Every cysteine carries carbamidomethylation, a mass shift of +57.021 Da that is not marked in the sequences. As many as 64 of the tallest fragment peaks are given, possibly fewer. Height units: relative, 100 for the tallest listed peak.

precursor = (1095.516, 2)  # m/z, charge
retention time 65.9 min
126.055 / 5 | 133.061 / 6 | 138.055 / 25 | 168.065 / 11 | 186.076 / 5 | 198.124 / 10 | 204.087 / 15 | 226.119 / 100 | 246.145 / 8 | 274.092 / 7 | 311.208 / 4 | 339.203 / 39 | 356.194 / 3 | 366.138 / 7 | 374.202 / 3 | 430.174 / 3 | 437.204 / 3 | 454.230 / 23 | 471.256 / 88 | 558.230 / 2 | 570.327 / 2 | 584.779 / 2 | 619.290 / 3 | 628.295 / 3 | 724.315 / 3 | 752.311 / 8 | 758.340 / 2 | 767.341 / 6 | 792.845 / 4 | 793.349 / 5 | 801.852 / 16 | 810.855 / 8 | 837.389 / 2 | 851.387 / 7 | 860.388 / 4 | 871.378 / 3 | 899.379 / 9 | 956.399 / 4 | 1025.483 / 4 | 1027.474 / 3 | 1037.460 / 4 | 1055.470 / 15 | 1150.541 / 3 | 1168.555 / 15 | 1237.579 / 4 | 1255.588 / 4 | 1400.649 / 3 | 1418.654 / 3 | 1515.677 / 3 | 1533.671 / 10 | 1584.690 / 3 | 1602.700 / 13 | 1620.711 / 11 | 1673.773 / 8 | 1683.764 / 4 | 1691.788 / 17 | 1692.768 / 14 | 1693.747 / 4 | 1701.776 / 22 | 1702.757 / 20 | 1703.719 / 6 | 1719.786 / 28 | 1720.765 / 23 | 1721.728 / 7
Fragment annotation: 133.06 y1; 246.15 y2; 374.20 y3; 471.26 y4; 570.33 y5; 430.17 b3; 558.23 b4; 752.31 b6; 899.38 b7; 956.40 b8; 1055.47 b9; 1168.56 b10; 584.78 b10++; 1255.59 b11; 628.30 b11++; 1418.65 b12; 1533.67 b13; 767.34 b13++; 1620.71 b14; 810.86 b14++; 1719.79 b15; 860.39 b15++; 356.19 y3-H2O; 454.23 y4-NH3; 1037.46 b9-H2O; 1150.54 b10-H2O; 1237.58 b11-H2O; 619.29 b11-H2O++; 1400.65 b12-H2O; 1515.68 b13-H2O; 758.34 b13-H2O++; 1602.70 b14-H2O; 801.85 b14-H2O++; 1701.78 b15-H2O; 1702.76 b15-NH3; 851.39 b15-H2O++; 724.32 a6; 871.38 a7; 1027.47 a9; 1691.79 a15; 198.12 PQ-CO internal; 226.12 PQ internal; 339.20 PQI internal
Sequences that fit:
- EYHQGHFGVISYDSVPQIN (near certain)
Molecular formula: C99H140N26O31
Theoretical neutral mass: 2189.0178 Da
Explained intensity: 77%
Backbone bonds with an ion: 15 of 18
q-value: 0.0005
Protein's organism: Dicentrarchus labrax
Precursor neutral mass: 2189.017 Da

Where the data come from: Sampled organism(s): Dicentrarchus labrax. Conditions of this sample: material: blood serum. The peptides come from proteins digested with trypsin. Acquisition instrument: Orbitrap Exploris 480.